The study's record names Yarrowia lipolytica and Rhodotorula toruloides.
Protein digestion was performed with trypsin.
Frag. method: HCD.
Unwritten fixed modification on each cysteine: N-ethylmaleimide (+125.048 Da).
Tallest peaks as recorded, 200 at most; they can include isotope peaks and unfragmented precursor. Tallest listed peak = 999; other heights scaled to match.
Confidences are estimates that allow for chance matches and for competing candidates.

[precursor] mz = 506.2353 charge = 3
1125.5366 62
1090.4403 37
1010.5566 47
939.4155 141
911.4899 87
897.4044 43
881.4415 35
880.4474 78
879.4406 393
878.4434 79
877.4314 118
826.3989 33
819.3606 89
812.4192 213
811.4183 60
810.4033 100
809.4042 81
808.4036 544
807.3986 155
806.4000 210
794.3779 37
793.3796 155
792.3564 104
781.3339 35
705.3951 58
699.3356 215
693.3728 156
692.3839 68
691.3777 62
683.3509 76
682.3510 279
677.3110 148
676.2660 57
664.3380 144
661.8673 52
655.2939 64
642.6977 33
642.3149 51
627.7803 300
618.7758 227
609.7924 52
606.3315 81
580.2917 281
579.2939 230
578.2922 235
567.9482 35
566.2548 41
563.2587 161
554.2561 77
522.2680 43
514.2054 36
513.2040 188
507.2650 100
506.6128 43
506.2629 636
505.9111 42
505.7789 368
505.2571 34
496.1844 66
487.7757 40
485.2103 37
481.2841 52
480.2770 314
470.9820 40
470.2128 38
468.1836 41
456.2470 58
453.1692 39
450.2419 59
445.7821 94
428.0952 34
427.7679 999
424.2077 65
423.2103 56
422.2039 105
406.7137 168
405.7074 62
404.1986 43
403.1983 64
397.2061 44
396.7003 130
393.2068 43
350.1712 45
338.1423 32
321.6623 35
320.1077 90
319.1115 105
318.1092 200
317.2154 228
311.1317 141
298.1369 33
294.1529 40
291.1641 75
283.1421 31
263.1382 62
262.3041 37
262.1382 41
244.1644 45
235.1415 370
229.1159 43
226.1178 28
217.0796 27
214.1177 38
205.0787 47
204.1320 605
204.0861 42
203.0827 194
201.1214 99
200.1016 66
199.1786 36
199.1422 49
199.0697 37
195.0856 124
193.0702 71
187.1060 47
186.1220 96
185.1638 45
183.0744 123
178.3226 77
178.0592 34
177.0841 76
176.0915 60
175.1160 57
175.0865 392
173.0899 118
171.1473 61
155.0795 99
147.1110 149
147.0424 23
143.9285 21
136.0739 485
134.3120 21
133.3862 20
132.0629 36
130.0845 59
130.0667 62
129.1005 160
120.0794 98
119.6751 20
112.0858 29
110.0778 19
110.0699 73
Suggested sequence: YVESVFHTEYDK
Probability correct: 99%
Mods: none | Elemental formula: C70H97N15O23 | Calculated monoisotopic mass: 1515.6882 Da | Mass error: -2.7 ppm | Intensity explained: 19% | Bonds covered: 9 of 11 | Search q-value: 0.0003 | Measured neutral mass: 1515.684 Da | Peptide ends: one end was not made by the enzyme | Order not fixed by the main ion series: S4-V5, E9-Y10
Explained peaks:
  110.0699 imm(H)
  120.0794 imm(F)
  129.1005 y1-H2O
  130.0845 y1-NH3
  136.0739 imm(Y)
  147.1110 y1
  235.1415 a2
  262.1382 y2
  263.1382 b2
  470.2128 y7^2
  554.2561 y4
  563.2587 y9^2
  578.2922 b5
  618.7758 y10-H2O^2
  627.7803 y10^2
  655.2939 y5
  677.3110 y11^2
  792.3564 y6
  939.4155 y7
  1125.5366 y9